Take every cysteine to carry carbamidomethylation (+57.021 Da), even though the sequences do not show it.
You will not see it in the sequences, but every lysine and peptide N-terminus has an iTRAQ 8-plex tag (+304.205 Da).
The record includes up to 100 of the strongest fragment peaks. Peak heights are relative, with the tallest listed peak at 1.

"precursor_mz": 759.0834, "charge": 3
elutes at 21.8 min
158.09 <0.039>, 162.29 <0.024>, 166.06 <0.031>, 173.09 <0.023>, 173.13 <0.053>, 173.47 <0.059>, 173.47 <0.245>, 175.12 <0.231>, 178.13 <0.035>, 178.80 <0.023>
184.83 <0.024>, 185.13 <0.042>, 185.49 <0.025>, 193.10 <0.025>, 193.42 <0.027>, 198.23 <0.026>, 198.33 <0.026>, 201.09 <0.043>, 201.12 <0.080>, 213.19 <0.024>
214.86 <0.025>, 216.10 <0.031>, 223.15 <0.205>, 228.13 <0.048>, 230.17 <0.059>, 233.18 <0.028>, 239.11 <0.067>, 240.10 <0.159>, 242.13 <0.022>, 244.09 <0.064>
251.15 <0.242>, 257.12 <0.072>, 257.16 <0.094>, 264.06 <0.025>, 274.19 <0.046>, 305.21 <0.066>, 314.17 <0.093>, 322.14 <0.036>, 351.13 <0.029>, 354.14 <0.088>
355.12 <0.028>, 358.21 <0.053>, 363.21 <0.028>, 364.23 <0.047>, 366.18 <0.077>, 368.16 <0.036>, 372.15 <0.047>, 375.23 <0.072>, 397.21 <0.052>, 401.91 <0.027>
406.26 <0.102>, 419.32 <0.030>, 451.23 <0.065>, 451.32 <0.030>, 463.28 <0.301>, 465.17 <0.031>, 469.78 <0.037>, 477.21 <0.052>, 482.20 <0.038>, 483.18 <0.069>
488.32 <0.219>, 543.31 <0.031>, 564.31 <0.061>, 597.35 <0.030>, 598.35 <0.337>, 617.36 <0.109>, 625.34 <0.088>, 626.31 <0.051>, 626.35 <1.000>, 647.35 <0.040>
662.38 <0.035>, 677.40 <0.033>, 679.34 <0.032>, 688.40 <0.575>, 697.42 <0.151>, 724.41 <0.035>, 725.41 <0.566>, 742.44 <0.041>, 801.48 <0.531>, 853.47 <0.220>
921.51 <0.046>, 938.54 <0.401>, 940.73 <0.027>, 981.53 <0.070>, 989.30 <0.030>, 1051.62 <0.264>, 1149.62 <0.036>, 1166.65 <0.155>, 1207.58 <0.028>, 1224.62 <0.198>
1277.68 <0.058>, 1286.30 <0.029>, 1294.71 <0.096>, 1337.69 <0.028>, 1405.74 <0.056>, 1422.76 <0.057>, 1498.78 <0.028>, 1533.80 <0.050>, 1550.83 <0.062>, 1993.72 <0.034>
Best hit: TGYVQQQDIHIAELTVR (very strong)
Mods: only the fixed ones | Calculated monoisotopic mass: 2274.2275 Da | Precursor mass error: +0.4 ppm | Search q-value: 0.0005 | Protein match: Protein SNQ2 (SNQ2, P32568) | Species: Saccharomyces cerevisiae | Neutral mass: 2274.228 Da
Assignments: 158.09 y1-NH3; 173.09 internal-AE-CO; 173.13 internal-TV-CO; 175.12 y1; 185.13 internal-IA; 201.09 internal-AE; 201.12 internal-TV; 216.10 internal-QD-CO; 223.15 internal-IH-CO; 228.13 internal-VQ; 244.09 internal-QD; 251.15 internal-IH; 257.12 internal-QQ; 257.16 y2-NH3; 274.19 y2; 305.21 intact tag; 314.17 internal-IAE; 358.21 y3-NH3; 364.23 internal-IHI; 366.18 internal-DIH; 372.15 internal-QQD; 375.23 y3; 406.26 b1; 451.23 internal-HIAE; 463.28 b2; 469.78 y8 2+; 488.32 y4; 598.35 a3; 617.36 y5; 626.35 b3; 688.40 y6; 697.42 a4; 725.41 b4; 801.48 y7; 853.47 b5; 921.51 y8-NH3; 938.54 y8; 981.53 b6; 1051.62 y9; 1149.62 y10-NH3; 1166.65 y10; 1207.58 b8-NH3; 1224.62 b8; 1277.68 y11-NH3; 1294.71 y11; 1337.69 b9; 1405.74 y12-NH3; 1422.76 y12; 1533.80 y13-NH3; 1550.83 y13

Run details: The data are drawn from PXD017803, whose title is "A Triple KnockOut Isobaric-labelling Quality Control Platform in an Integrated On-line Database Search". The sample was prepared from Saccharomyces cerevisiae. Digestion enzyme: trypsin. Acquired with HCD fragmentation.